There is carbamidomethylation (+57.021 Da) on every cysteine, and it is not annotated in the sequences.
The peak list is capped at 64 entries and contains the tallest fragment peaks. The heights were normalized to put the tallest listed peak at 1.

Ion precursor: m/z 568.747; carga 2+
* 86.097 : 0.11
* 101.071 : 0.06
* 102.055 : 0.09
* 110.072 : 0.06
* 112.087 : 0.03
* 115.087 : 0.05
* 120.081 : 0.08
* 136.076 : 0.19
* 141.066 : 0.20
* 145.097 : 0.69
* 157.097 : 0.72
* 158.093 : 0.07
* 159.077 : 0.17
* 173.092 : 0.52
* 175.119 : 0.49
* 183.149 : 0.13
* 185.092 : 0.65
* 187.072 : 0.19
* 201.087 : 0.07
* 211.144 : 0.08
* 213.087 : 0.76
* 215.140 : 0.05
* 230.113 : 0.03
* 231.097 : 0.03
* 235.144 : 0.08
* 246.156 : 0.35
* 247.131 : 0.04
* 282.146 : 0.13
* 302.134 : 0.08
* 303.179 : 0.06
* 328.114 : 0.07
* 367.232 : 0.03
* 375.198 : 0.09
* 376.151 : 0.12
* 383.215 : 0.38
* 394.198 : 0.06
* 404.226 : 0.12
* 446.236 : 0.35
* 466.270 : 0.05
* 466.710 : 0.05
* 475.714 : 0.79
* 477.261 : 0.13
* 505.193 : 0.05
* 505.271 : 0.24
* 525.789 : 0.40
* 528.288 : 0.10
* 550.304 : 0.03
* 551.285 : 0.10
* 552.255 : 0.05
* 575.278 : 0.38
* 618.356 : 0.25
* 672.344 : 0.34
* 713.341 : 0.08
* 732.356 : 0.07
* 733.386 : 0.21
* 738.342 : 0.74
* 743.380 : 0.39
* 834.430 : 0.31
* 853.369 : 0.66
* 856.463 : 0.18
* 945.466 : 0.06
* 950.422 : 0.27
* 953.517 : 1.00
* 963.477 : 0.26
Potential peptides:
- ADPDYEAEAR (0.99)
Formula: C47H69N13O20; Explained intensity: 35%; Bonds covered: 8 of 9; Taxon: Frankia alni; Precursor neutral mass: 1135.479 Da
What each peak is: y1 = 175.12; y2 = 246.16; y3 = 375.20; y4 = 446.24; y5 = 575.28; y6 = 738.34; y7 = 853.37; y8 = 950.42; y8^2+ = 475.71; b2 = 187.07; y1-17 = 158.09; y8-18^2+ = 466.71; a2 = 159.08; int DPD = 328.11; int PDY = 376.15; int PDYE = 505.19; imm. E = 102.06; imm. R-17 = 112.09; imm. Y = 136.08
Probable co-eluting peptide: SPPLAGSPQGAR (2+), giving b2 = 185.09; b3 = 282.15; y3 = 303.18; b5 = 466.27; y5 = 528.29; y7 = 672.34; y8 = 743.38; y9 = 856.46; y10 = 953.52

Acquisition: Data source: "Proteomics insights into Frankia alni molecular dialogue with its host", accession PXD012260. organism=Frankia alni ACN14a. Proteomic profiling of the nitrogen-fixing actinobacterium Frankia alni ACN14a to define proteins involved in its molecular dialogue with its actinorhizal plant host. Experimental condition: strain: ACN14a. For digestion, trypsin was used. The measurements were made on Q Exactive.